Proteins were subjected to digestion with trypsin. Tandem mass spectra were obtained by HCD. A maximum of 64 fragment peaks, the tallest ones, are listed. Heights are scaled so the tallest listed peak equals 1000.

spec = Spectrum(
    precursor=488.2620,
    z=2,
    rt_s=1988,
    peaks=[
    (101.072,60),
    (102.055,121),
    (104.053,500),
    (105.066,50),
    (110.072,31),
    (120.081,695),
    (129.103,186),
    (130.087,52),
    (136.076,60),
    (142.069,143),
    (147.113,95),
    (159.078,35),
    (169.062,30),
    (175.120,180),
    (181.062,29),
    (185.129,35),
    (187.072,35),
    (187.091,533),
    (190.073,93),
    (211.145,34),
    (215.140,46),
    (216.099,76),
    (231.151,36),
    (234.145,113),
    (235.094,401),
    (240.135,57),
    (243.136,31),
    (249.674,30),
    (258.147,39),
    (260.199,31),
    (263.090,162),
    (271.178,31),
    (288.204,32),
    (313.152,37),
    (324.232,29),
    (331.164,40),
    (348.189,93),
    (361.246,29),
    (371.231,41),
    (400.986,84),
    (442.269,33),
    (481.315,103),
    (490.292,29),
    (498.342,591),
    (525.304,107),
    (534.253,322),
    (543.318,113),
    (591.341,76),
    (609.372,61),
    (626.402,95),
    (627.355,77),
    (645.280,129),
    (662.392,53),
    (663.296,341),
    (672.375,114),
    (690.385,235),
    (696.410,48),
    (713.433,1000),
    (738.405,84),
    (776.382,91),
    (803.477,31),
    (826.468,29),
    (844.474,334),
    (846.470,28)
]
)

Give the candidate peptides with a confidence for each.
MMSQPLLR 99%

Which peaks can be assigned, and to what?
| m/z | ion |
|---|---|
| 713.433 | y6 |
| 498.342 | y4 |
| 104.053 | imm(M) |
| 235.094 | a2 |
| 844.474 | y7 |
| 175.120 | y1 |
| 263.090 | b2 |
| 481.315 | y4-NH3 |
| 626.402 | y5 |
| 216.099 | SQ internal |
| 609.372 | y5-NH3 |
| 101.072 | imm(Q) |
| 696.410 | y6-NH3 |
| 313.152 | SQP internal |
| 211.145 | PL internal |
| 288.204 | y2 |
| 271.178 | y2-NH3 |
| 249.674 | y4++ |
| 324.232 | PLL internal |
| 826.468 | y7-H2O |
Probable second peptide in the scan: KEIATFLEGENSK/3 at m/z 489.26, with y1 147.113, y2 234.145, b2 258.147, y3 348.189, b3 371.231, b4 442.269, y5 534.253, b5 543.318, y6 663.296, b6 690.385, y7 776.382